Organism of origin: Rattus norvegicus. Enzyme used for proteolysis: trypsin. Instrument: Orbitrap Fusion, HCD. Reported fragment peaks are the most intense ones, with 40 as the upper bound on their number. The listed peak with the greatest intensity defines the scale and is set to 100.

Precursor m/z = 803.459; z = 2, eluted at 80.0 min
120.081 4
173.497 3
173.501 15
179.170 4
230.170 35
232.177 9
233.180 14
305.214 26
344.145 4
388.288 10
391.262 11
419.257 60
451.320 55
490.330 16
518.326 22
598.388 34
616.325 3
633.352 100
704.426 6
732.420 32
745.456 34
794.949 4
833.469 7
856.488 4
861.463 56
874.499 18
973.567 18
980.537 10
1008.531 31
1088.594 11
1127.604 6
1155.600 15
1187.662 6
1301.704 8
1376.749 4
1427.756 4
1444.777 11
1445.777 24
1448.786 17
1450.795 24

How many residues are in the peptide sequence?
The peptide has 8 residues.

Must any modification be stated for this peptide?
Yes, it is modified: a TMTpro tag on the N-terminus and a TMTpro tag on K8.

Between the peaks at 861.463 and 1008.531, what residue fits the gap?
The match is phenylalanine (F): gap 147.068, residue mass 147.068.

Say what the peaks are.
- y1, 451.320
- y2, 598.388
- y3, 745.456
- y4, 874.499
- y5, 973.567
- y6, 1088.594
- y7, 1187.662
- b1, 419.257
- b2, 518.326
- b3, 633.352
- b4, 732.420
- b5, 861.463
- b6, 1008.531
- b7, 1155.600
- y4-H2O, 856.488
- b3-NH3, 616.325
- a1, 391.262
- a2, 490.330
- a4, 704.426
- a5, 833.469
- a6, 980.537
- a7, 1127.604
- p-NH3^2, 794.949
- DVE internal, 344.145
- imm(F), 120.081
- tag ion, 305.214

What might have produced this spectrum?
#1 (tmtpro)-NVDVEFFK(tmtpro): 99%

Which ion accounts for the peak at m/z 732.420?
That peak, m/z 732.420, is b4: the first 4 residues (NVDV), charge 1+.

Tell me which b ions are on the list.
b1, b2, b3, b4, b5, b6 and b7.